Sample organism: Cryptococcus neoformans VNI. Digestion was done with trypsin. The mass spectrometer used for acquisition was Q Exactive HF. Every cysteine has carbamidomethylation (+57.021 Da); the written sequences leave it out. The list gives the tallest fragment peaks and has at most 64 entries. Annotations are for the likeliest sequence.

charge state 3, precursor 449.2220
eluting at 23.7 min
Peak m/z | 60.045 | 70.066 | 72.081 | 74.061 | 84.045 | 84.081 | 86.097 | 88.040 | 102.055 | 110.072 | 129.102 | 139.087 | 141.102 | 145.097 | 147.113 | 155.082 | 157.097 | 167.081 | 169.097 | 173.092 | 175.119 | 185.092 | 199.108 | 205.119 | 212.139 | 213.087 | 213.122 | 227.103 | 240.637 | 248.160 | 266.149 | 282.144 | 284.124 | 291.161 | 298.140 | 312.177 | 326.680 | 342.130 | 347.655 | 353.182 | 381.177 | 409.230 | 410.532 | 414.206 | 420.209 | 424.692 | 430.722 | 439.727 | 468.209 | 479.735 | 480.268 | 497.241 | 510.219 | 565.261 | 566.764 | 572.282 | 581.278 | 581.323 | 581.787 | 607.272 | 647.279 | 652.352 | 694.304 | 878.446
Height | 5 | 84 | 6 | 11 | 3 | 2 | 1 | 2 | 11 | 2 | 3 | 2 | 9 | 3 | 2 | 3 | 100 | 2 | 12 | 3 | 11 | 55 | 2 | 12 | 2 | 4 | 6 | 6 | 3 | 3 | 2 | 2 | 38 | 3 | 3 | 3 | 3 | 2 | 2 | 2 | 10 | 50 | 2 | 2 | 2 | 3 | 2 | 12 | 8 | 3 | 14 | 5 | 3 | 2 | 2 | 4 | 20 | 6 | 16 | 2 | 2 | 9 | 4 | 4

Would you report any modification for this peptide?
No, none to report.

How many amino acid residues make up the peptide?
13 residues.

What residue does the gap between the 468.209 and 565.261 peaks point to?
The spacing comes out at 97.052. That corresponds to proline (P), residue mass 97.053.

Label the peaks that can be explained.
y1 +R (175.119); y2 +H (312.177); y3 +P (409.230); y3 2+ (205.119); y4 +A (480.268); y4 2+ (240.637); y5 2+ +T (291.161); y6 +A (652.352); y6 2+ (326.680); y8 +PE (878.446); y8 2+ (439.727); y9 2+ +D (497.241); y12 3+ +PPA (420.209); b2 +SP (185.092); b3 +P (282.144); b4 +A (353.182); b5 +D (468.209); b6 +P (565.261); b7 +E (694.304); y8-H2O 2+ (430.722); y11-H2O 2+ (572.282); b2-H2O (167.081); a1 (60.045); a2 (157.097); int. PA-CO (141.102); int. AT-CO (145.097); int. AT-H2O (155.082); int. PA (169.097); int. AT (173.092); int. PE-CO (199.108); int. DP (213.087); int. PE (227.103); int. PPA (266.149); int. PAD (284.124); int. PEA (298.140); int. DPE (342.130); int. PPAD (381.177); int. PADPE (510.219); int. PPADPE (607.272); imm P (70.066); imm T (74.061); imm E-H2O (84.045); imm D (88.040); imm E (102.055); imm H (110.072)

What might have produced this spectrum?
SPPADPEATAPHR (99%)